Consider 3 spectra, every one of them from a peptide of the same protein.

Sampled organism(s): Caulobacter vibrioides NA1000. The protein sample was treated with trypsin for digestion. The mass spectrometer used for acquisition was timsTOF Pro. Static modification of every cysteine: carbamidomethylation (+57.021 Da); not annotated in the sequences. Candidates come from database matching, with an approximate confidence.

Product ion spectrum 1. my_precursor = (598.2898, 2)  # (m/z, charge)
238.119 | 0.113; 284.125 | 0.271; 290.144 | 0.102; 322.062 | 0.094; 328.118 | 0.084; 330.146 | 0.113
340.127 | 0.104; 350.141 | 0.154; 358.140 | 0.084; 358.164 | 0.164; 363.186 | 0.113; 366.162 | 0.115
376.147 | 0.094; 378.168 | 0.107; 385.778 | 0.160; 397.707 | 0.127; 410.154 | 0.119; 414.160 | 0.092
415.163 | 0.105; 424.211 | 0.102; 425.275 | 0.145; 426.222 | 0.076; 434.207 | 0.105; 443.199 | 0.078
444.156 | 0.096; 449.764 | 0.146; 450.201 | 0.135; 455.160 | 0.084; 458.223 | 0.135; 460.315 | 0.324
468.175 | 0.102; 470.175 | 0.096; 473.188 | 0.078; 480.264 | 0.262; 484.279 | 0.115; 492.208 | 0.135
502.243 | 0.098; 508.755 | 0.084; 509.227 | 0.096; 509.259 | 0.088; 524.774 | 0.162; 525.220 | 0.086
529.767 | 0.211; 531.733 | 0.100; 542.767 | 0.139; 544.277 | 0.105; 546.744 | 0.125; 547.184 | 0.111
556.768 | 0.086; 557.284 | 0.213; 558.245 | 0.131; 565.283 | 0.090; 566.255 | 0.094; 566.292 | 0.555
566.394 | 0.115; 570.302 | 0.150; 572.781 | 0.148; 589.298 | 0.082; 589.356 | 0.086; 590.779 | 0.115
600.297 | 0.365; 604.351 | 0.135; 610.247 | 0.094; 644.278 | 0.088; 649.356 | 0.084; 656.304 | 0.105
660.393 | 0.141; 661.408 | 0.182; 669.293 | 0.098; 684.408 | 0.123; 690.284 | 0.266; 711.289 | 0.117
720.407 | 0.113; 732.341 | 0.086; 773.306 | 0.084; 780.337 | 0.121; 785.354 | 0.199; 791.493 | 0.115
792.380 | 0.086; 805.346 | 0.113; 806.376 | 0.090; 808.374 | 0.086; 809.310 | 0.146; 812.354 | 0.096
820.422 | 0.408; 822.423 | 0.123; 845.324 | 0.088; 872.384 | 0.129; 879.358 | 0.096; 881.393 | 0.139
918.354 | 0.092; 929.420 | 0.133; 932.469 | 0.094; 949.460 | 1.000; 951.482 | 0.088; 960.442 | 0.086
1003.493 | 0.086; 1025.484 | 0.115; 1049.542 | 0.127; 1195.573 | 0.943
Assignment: M[Oxidation]VECAETVLK, 99%
Annotated peaks: 460.315 (y4), 589.356 (y5), 660.393 (y6), 820.422 (y7), 949.460 (y8), 524.774 (y9++), 376.147 (b3), 358.140 (b3-H2O), 872.384 (b8-CH4SO), 918.354 (b8-H2O), 566.292 (precursor-CH4SO++), 1195.573 (precursor)

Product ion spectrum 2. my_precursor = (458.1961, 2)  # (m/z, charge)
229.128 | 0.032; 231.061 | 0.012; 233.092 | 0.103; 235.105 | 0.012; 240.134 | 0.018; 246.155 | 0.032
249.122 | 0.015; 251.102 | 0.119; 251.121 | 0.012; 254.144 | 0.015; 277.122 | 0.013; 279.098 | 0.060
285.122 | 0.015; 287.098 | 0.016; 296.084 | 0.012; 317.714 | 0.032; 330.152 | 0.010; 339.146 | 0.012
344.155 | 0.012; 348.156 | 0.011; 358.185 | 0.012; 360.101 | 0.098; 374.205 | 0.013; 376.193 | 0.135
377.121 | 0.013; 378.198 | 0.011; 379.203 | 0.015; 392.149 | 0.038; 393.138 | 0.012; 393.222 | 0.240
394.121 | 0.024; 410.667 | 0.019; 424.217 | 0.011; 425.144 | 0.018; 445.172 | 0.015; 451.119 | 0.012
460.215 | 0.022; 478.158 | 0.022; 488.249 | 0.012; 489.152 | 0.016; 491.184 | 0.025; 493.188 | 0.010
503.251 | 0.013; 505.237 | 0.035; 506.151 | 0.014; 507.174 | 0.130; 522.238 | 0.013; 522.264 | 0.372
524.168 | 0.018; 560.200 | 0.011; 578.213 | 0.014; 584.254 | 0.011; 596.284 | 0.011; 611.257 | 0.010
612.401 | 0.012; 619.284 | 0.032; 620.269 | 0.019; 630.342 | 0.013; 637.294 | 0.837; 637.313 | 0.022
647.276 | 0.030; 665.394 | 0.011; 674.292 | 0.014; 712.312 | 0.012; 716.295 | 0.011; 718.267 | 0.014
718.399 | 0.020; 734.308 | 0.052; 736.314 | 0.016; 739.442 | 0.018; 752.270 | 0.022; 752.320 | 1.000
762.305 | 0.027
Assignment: YDDEFAR, 99%
Annotated peaks: 246.155 (y2), 393.222 (y3), 522.264 (y4), 637.294 (y5), 752.320 (y6), 279.098 (b2), 394.121 (b3), 229.128 (y2-NH3), 376.193 (y3-NH3), 505.237 (y4-NH3), 619.284 (y5-H2O), 620.269 (y5-NH3), 734.308 (y6-H2O), 251.102 (a2), 231.061 (DD internal), 348.156 (EFA internal), 360.101 (DDE internal), 507.174 (DDEF internal)

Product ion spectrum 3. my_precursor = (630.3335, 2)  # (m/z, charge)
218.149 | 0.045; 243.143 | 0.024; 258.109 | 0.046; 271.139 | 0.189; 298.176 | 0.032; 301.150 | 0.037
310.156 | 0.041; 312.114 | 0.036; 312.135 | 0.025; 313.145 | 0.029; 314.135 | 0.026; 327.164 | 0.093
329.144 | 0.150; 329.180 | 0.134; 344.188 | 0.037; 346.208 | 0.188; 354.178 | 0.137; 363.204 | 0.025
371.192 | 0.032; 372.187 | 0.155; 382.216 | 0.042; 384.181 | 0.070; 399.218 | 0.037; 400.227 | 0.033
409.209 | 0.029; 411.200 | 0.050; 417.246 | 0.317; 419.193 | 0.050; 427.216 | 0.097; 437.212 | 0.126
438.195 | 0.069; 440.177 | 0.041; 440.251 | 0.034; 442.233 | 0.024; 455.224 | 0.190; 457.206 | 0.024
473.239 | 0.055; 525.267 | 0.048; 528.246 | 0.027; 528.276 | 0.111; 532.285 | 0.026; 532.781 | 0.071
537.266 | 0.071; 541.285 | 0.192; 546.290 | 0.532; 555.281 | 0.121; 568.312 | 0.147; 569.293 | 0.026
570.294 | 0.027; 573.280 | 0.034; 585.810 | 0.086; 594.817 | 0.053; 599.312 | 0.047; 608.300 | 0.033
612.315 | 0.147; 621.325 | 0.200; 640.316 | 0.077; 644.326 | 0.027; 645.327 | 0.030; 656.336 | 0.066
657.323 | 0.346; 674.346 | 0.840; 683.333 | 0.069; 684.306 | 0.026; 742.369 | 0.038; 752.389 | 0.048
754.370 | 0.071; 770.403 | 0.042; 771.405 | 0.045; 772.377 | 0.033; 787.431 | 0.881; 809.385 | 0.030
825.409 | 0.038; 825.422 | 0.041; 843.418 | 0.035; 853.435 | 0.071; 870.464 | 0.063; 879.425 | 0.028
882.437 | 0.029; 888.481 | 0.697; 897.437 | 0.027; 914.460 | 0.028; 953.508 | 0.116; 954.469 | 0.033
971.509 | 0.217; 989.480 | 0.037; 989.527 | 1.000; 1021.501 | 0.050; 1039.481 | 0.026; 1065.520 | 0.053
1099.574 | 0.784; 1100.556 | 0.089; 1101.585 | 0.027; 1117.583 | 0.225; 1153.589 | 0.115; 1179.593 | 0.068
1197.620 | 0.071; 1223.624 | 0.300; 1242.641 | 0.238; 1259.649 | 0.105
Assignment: AAQTTLQEAQAK, 99%
Annotated peaks: 218.149 (y2), 346.208 (y3), 417.246 (y4), 546.290 (y5), 674.346 (y6), 787.431 (y7), 888.481 (y8), 989.527 (y9), 1117.583 (y10), 594.817 (y11++), 271.139 (b3), 372.187 (b4), 473.239 (b5), 843.418 (b8), 914.460 (b9), 329.180 (y3-NH3), 528.276 (y5-H2O), 656.336 (y6-H2O), 657.323 (y6-NH3), 770.403 (y7-NH3), 870.464 (y8-H2O), 971.509 (y9-H2O), 1099.574 (y10-H2O), 1100.556 (y10-NH3), 585.810 (y11-H2O++), 354.178 (b4-H2O), 455.224 (b5-H2O), 568.312 (b6-H2O), 569.293 (b6-NH3), 825.409 (b8-H2O), 897.437 (b9-NH3), 243.143 (a3), 621.325 (precursor-H2O++), 258.109 (QE internal), 301.150 (AQT internal), 329.144 (QEA internal), 371.192 (LQE internal), 442.233 (LQEA internal), 457.206 (QEAQ internal)

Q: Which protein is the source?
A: Serine--tRNA ligase (serS, B8GX53).

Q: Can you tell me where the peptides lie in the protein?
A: AAQTTLQEAQAK (39-50), YDDEFAR (234-240), MVECAETVLK (357-366).

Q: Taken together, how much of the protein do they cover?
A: 29 of 482 residues; coverage 6%.